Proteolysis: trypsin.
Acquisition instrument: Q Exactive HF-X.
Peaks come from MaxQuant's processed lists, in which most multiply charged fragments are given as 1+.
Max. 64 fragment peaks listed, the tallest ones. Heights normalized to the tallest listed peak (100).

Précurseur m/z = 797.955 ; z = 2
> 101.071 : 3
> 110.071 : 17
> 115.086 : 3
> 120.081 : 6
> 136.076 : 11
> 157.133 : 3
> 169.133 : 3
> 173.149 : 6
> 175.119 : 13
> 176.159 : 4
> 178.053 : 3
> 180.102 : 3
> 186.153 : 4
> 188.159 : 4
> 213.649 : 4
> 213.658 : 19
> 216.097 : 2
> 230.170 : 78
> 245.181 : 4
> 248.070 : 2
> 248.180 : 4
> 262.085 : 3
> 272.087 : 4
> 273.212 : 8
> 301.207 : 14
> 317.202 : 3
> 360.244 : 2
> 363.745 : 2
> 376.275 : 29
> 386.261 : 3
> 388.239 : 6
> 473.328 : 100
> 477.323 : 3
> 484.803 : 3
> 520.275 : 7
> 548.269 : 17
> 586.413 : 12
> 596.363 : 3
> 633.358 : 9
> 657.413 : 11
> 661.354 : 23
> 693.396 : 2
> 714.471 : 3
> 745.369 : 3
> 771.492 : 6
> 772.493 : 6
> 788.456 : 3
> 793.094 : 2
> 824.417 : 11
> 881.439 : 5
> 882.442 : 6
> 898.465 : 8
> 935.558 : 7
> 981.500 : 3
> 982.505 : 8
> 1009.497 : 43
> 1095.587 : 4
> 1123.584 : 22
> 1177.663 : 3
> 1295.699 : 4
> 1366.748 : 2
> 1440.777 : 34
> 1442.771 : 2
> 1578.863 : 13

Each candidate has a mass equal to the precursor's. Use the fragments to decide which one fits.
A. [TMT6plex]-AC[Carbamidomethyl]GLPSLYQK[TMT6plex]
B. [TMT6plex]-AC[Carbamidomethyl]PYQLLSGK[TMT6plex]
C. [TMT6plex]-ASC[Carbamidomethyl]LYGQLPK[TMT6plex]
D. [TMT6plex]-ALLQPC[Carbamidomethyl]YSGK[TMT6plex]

The answer is C. b and y ions with a match: 2 for A, 2 for B, 12 for C and 2 for D.

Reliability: confident
Fragment ions:
ion	m/z
y2	473.328
cleaved tag	230.170
b7	1009.497
y1	376.275
b4	661.354
b3	548.269
b1	301.207
y3	586.413
b5	824.417
imm Y	136.076
a4	633.358
a1	273.212
a3	520.275
b2	388.239
y5	771.492
b6	881.439
imm Q	101.071
y4	714.471
a7	981.500
a2	360.244
int SC[Carbamidomethyl]	248.070